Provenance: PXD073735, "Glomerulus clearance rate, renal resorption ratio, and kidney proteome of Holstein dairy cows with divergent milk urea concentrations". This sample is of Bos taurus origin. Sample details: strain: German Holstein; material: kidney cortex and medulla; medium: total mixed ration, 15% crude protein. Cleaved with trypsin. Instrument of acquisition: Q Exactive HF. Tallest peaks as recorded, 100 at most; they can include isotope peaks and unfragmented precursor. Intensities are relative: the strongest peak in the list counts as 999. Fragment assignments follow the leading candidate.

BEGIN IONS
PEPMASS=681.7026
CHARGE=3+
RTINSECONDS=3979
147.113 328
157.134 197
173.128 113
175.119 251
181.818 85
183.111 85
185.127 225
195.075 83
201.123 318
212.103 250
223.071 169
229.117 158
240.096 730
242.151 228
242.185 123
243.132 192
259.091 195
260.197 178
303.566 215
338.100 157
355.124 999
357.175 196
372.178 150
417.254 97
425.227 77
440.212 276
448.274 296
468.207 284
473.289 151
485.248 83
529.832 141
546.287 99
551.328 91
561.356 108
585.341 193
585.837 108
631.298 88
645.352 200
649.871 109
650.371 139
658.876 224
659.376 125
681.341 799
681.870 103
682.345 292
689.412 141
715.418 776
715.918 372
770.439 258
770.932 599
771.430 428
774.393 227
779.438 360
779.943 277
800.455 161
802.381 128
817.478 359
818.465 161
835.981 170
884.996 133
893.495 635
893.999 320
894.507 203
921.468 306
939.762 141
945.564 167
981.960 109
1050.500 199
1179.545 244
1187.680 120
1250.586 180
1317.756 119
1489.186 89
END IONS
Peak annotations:
m/z 147.113: y1
m/z 173.128: int(IS-CO)
m/z 183.111: int(IS-H2O)
m/z 201.123: int(IS)
m/z 229.117: int(DL)
m/z 240.096: b2-H2O
m/z 242.151: int(LQ)
m/z 242.185: y2-H2O
m/z 243.132: int(LE)
m/z 259.091: int(EE)
m/z 260.197: y2
m/z 355.124: b3-H2O
m/z 357.175: int(QDL)
m/z 448.274: y4
m/z 468.207: b4-H2O
m/z 473.289: y8++
m/z 529.832: y9++
m/z 561.356: y5
m/z 585.341: y10-H2O++
m/z 649.871: y11-H2O++
m/z 650.371: y11-NH3++
m/z 658.876: y11++
m/z 659.376: y11++ isotope
m/z 689.412: y6
m/z 715.418: y12++
m/z 715.918: y12++ isotope
m/z 770.439: y13-H2O++
m/z 770.932: y13-NH3++
m/z 771.430: y13-NH3++ isotope
m/z 779.438: y13++
m/z 779.943: y13++ isotope
m/z 800.455: y7-NH3
m/z 817.478: y7
m/z 835.981: y14++
m/z 884.996: y15-NH3++
m/z 893.495: y15++
m/z 893.999: y15++ isotope
m/z 894.507: y15++ 2nd isotope
m/z 945.564: y8
m/z 1187.680: y10
Proposed sequence: EQDLQLEELKQQISTLK - near certain, 99%
Modifications: none
Molecular formula: C88H151N23O32
Precursor mass error: -1.8 ppm
Bonds covered: 14 of 16
Source protein: General vesicular transport factor p115 (USO1, P41541)
Taxon: Bos taurus
Precursor neutral mass: 2042.086 Da
Residues the ladder does not order: E1-Q2, S14-T15
Likely also present: IAEEFEVELER/2 at m/z 682.34, with y1 175.119, b2 185.127, y4 546.287, y5 645.352, y6 774.393, y7 921.468, y8 1050.500, y9 1179.545, y10 1250.586